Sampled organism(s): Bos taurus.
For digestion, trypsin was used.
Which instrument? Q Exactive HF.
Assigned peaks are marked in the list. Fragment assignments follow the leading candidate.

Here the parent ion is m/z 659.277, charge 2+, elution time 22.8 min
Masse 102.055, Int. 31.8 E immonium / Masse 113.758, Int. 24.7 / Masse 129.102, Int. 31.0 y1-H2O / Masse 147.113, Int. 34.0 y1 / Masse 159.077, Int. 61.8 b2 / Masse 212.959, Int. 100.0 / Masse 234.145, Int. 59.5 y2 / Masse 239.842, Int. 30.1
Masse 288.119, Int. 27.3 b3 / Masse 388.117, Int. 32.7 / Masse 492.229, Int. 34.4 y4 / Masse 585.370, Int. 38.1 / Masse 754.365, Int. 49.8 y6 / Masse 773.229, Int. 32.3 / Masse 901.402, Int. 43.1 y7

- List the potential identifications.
  TGEEM[Oxidation]YVEESK [99%]

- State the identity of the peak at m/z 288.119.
  It is b3 at m/z 288.119: the first 3 residues (TGE), charge 1+.

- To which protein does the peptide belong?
  Mitochondrial proton/calcium exchanger protein (LETM1, Q0VCA3), residues 585 to 595.

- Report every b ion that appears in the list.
  b2 and b3.

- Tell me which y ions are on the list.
  y1, y2, y4, y6 and y7.